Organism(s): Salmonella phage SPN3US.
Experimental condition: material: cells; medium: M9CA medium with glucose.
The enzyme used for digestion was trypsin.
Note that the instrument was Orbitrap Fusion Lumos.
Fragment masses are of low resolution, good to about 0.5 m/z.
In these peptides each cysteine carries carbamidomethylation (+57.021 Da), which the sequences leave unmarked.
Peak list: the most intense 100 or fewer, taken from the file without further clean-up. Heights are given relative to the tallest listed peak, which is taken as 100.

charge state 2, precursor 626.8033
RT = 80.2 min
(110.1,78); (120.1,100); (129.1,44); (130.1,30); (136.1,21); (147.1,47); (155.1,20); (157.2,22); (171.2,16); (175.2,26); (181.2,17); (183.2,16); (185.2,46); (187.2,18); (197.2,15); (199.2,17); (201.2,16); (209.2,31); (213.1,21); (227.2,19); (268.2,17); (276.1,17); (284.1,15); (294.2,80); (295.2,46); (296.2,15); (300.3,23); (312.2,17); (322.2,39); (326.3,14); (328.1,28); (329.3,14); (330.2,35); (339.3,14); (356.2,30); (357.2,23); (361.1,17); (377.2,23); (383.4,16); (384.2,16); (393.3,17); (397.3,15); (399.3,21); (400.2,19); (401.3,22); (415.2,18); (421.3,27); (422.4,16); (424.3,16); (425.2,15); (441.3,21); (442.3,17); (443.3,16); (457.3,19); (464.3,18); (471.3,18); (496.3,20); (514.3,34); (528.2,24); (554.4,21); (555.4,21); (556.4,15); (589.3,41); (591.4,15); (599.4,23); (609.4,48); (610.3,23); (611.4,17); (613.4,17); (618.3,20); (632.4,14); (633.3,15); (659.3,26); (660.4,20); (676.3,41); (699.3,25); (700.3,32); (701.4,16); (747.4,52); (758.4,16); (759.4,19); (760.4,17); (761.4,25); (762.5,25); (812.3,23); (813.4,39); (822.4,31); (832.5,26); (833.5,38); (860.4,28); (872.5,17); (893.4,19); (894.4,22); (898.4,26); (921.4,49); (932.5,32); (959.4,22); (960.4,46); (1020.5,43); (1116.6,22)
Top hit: HW[+31.9898]DIDLFFK, probable
Chemical formula: C61H81N13O16
Monoisotopic mass: 1251.5924 Da
Precursor error: -0.3 ppm
Cleavages seen: 6 of 8
Protein match: Uncharacterized protein (SPN3US_0225, G5DEW8)
Species: Salmonella phage
Precursor neutral mass: 1251.592 Da
Residues the ladder does not order: H1-W2, I4-D5
Fragment assignments: 120.1 = imm(F), 294.2 = y2, 147.1 = y1, 129.1 = y1-18, 356.2 = b2, 328.1 = a2, 699.3 = b5, 812.3 = b6, 959.4 = b7, 554.4 = y4, 441.3 = y3, 471.3 = b3, 276.1 = y2-18